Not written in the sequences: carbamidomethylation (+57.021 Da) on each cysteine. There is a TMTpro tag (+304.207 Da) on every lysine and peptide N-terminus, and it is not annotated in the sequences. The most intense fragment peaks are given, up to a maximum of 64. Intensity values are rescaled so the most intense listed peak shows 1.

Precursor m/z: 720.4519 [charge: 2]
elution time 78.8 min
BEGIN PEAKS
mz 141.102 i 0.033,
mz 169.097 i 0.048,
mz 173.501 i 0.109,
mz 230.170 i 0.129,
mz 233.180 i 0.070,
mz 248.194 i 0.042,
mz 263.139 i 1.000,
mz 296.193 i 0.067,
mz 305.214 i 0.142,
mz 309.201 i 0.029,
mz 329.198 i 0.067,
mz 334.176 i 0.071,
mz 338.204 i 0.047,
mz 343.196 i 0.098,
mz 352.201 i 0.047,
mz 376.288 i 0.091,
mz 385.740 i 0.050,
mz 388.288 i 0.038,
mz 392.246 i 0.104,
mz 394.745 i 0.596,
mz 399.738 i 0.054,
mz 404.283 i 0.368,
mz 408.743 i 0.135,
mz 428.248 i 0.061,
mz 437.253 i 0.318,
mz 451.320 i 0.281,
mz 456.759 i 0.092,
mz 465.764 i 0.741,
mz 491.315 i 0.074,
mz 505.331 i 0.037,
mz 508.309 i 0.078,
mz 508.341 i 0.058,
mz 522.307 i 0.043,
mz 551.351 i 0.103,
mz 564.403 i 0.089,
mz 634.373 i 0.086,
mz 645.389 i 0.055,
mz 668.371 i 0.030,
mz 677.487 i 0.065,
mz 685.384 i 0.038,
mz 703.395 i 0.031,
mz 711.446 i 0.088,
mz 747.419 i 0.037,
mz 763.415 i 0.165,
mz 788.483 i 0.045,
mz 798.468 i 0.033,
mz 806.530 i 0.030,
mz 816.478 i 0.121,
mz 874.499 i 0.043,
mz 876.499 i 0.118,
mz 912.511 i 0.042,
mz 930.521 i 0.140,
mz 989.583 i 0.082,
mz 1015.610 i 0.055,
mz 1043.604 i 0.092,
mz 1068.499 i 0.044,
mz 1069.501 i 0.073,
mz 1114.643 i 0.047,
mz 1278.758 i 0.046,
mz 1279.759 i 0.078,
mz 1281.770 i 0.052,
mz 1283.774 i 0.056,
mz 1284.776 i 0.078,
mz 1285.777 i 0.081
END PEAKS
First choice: SLEELIK (high, 90%); SLEEILK (very low, 5%)
Molecular formula: C53[13C]14H116N10[15N]4O19; Precursor mass error: +0.0 ppm; Bond coverage: 6 of 6; Observed mass: 1438.889 Da; Stretches of unproven order: none
Fragment annotation, assuming the first:
- y(1), 451.320
- b(4), 763.415
- tag ion, 305.214
- b(5), 876.499
- b(1), 392.246
- y(2), 564.403
- precursor-H2O²⁺, 711.446
- b(3), 634.373
- b(6), 989.583
- y(3), 677.487
- b(2), 505.331
- y(4), 806.530

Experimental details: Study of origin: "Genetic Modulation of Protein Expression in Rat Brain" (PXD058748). The sample was prepared from Rattus norvegicus. Experimental condition: material: whole brain. The protease here was trypsin. The instrument in this experiment was Orbitrap Fusion; ions were fragmented by HCD.